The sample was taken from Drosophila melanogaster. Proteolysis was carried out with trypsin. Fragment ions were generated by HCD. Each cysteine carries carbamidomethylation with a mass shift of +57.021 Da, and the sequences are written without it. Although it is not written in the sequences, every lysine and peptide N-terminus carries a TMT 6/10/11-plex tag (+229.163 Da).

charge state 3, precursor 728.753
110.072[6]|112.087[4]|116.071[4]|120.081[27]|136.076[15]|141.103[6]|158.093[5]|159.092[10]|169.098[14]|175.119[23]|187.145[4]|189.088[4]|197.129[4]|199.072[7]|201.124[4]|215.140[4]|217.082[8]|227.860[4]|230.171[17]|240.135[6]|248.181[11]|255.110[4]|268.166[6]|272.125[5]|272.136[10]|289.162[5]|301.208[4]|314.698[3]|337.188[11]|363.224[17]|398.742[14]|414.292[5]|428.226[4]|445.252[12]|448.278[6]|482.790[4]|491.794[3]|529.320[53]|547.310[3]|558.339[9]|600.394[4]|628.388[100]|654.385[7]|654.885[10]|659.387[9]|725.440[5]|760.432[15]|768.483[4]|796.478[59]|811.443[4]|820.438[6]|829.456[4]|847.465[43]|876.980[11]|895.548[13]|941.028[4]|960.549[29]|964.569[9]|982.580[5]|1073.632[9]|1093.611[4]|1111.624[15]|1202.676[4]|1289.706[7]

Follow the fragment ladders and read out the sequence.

Precursor record: m/z 728.753 | charge 3+ | neutral mass 2183.237 Da.

y fragments, read from the C-terminus, starting with one water and one proton (19.018):
y1 175.119: +156.101 = R
y2 289.162: +114.043 = N
y(n) 445.252: +156.090 = a gap consistent with R, or G + V
y(n) 558.339: +113.087 = L/I
y(n) 659.387: +101.048 = T
y(n) 760.432: +101.045 = T
y(n) 847.465: +87.033 = S
y(n) 960.549: +113.084 = L/I
y(n) 1073.632: +113.083 = L/I
y(n) 1202.676: +129.044 = E
y(n) 1289.706: +87.030 = S
Last y -> MH+ (whole peptide): 894.54 = an unassigned stretch

The b-ion series, read from the N-terminus, with a start of 1.007 (one proton):
b1 301.208: +300.201 = A with the terminal +229.16
b2 414.292: +113.084 = L/I
b3 529.320: +115.028 = D
b4 628.388: +99.068 = V
b5 725.440: +97.052 = P
b6 796.478: +71.038 = A
b7 895.548: +99.070 = V
b8 982.580: +87.032 = S
b9 1111.624: +129.044 = E

Putting the steps together: ALDVPAVSELLSTTL[156.090]NR. This is not a full sequence. L stands for leucine or isoleucine, which have the same mass.

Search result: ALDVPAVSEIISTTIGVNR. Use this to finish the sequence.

GV weighs 156.090, for the gap of 156.090.
Its calculated mass is 2183.236 Da, and the precursor gives 2183.237.

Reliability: 0.99
Fragment annotation: y_1 at 175.119; y_2 at 289.162; y_4 at 445.252; y_5 at 558.339; y_6 at 659.387; y_7 at 760.432; y_8 at 847.465; y_9 at 960.549; y_10 at 1073.632; y_11 at 1202.676; y_12 at 1289.706; b_1 at 301.208; b_2 at 414.292; b_3 at 529.320; b_4 at 628.388; b_5 at 725.440; b_6 at 796.478; b_7 at 895.548; b_8 at 982.580; b_9 at 1111.624; y_1-NH3 at 158.093; y_2-NH3 at 272.136; y_4-NH3 at 428.226; y_8-H2O at 829.456; y_17-H2O(2+) at 876.980; b_8-H2O at 964.569; b_9-H2O at 1093.611; a_4 at 600.394; a_6 at 768.483; int PA-CO at 141.103; int PA at 169.098; int TI-CO at 187.145; int ST at 189.088; int VP at 197.129; int SE-H2O at 199.072; int IS at 201.124; int TI at 215.140; int SE at 217.082; int VPA at 268.166; immonium R-NH3 at 112.087; whole tag at 230.171